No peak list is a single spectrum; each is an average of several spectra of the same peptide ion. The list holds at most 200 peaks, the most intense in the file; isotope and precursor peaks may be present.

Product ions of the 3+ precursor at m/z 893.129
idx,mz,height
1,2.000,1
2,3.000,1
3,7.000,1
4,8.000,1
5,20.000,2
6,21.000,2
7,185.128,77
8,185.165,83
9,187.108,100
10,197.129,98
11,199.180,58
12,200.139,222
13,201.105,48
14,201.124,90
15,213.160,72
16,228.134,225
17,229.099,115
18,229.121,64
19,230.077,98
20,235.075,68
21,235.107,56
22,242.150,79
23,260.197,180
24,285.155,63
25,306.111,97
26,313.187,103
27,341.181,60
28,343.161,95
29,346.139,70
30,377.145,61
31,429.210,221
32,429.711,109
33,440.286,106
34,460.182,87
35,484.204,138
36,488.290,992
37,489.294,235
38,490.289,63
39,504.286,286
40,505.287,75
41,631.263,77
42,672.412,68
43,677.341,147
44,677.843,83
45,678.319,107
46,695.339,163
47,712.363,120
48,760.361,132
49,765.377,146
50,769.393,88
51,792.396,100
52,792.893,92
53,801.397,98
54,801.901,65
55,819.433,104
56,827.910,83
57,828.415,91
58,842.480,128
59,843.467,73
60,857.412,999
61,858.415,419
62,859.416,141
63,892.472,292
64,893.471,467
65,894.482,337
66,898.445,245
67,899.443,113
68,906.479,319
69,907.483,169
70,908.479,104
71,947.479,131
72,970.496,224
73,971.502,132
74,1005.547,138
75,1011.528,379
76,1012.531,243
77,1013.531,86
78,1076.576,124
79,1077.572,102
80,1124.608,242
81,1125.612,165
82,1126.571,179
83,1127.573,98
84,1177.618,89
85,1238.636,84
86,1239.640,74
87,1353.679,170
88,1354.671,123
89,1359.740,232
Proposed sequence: NLGFSHLEIINDFTAVSM[Oxidation]AIPMLK, probability 0.98
Mods: oxidation on M18
Molecular formula: C121H193N29O35S2
Explained intensity: 54%
Cleavages seen: 16 of 23
Fragment annotation: 488.290 y_4; 1011.528 b_9; 906.479 y_8; 898.445 b_8; 1012.531 b_9 iso1; 1124.608 b_10; 489.294 y_4 iso1; 228.134 b_2; 200.139 a_2; 429.210 int(M[Oxidation]AIP); 260.197 y_2; 1353.679 b_12; 907.483 y_8 iso1; 1125.612 b_10 iso1; 677.341 b_12²⁺; 1005.547 y_9; 842.480 y_8-CH4SO; 1076.576 y_10; 1354.671 b_12 iso1; 229.099 int(PM); 899.443 b_8 iso1; 819.433 y_7; 908.479 y_8 iso2; 1077.572 y_10 iso1; 187.108 int(VS); 792.396 b_14-H2O²⁺; 801.397 b_14²⁺; 230.077 int(ND); 306.111 int(SM[Oxidation]A); 343.161 int(IND); 792.893 b_14-H2O²⁺ iso1; 828.415 b_15-H2O²⁺ iso1; 1177.618 y_11; 769.393 b_7; 1013.531 b_9 iso2; 1238.636 b_11; 827.910 b_15-H2O²⁺; 677.843 b_12²⁺ iso1; 185.128 int(AI); 1239.640 b_11 iso1; 672.412 y_6; 235.075 int(SM[Oxidation]); 801.901 b_14²⁺ iso1; 285.155 b_3; 490.289 y_4 iso2; 377.145 int(NDF); 235.107 int(FS); 201.105 int(PM-CO)

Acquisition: Sample origin: Escherichia coli. Tandem mass spectra were obtained by HCD.